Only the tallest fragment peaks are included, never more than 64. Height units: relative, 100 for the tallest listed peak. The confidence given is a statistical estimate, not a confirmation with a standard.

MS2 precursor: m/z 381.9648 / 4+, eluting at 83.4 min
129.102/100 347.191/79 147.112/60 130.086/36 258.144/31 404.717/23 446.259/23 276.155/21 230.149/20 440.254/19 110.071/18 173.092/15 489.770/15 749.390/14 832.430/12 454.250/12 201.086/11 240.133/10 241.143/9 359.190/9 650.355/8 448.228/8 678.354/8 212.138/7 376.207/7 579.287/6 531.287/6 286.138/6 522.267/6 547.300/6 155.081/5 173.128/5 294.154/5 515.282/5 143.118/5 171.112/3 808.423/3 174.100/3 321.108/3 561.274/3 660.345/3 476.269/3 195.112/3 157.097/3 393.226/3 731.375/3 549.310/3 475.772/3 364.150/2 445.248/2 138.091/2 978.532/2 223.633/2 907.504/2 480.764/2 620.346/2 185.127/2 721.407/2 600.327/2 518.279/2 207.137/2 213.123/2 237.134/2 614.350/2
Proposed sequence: TKEGVVHGVATVAEK
Conf.: high
Molecular formula: C66H113N19O22 | Calculated mass: 1523.8308 Da | Share of listed intensity explained: 79% | Bond coverage: 12 of 14 | Protein match: Alpha-synuclein (SNCA, P61143) | Location: 44-58 | Taxon: Macaca mulatta | Observed mass: 1523.830 Da
Fragment matches: {"110.071": "imm. H", "129.102": "y1-H2O", "130.086": "y1-NH3", "143.118": "int(VA-CO)", "147.112": "y1", "155.081": "int(AT-H2O)", "157.097": "int(GV)", "171.112": "int(VA)", "173.092": "int(AT)", "174.100": "y3++", "201.086": "int(AE)", "212.138": "b2-H2O", "213.123": "b2-NH3", "223.633": "y4++", "230.149": "b2", "237.134": "int(VH)", "258.144": "b5++", "276.155": "y2", "286.138": "int(EGV)", "294.154": "int(VHG)", "347.191": "y3", "359.190": "b3", "376.207": "b7++", "404.717": "b8++", "445.248": "b9-H2O++", "446.259": "y4", "454.250": "b9++", "480.764": "b10-H2O++", "489.770": "b10++", "515.282": "b5", "531.287": "b11-H2O++", "547.300": "y5", "600.327": "y6-H2O", "614.350": "b6", "808.423": "b8", "907.504": "b9", "978.532": "b10"}

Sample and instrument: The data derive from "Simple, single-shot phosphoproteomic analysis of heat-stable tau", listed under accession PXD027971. Organisms in this study: Macaca mulatta and Rattus norvegicus. Sample conditions: material: dorsolateral prefrontal cortex; time: 15.5 years of age; age group: young; extract: heat-stable fraction, total lysate (unenriched). The digest was prepared with trypsin. Which instrument? Q Exactive.